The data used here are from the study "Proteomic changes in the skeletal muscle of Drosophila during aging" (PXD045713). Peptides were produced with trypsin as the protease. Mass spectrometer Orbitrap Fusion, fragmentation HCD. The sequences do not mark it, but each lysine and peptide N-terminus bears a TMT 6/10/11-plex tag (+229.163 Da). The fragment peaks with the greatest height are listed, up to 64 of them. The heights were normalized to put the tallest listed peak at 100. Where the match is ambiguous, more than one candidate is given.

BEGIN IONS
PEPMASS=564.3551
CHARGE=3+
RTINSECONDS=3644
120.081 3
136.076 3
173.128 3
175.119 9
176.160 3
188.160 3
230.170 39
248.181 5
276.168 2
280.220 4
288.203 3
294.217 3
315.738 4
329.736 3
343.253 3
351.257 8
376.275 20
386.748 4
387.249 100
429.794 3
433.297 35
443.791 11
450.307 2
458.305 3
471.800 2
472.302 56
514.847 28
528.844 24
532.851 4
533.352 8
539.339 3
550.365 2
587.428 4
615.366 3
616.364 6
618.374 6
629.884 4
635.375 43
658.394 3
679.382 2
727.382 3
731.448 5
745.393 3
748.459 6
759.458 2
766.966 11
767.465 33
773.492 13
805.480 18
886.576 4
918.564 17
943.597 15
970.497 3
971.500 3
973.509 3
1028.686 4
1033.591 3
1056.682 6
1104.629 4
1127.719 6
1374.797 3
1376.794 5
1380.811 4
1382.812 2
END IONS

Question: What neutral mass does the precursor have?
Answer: 1690.043 Da, from (m/z − 1.00728) × 3.

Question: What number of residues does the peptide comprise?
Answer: Residue count: 10.

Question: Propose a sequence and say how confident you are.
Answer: KADIGIAMGK 99%

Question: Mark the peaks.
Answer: 376.275 -> y1, 433.297 -> y2, 635.375 -> y4, 748.459 -> y5, 805.480 -> y6, 918.564 -> y7, 1033.591 -> y8, 1104.629 -> y9, 587.428 -> b1, 294.217 -> b1 2+, 329.736 -> b2 2+, 773.492 -> b3, 387.249 -> b3 2+, 886.576 -> b4, 443.791 -> b4 2+, 943.597 -> b5, 472.302 -> b5 2+, 1056.682 -> b6, 528.844 -> b6 2+, 1127.719 -> b7, 629.884 -> b8 2+, 658.394 -> b9 2+, 1028.686 -> a6, 230.170 -> cleaved tag

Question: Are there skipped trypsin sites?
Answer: Yes, 1; the enzyme did not cut after K1.

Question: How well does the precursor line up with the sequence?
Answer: Theoretical m/z = 564.3546, thus error = +0.9 ppm.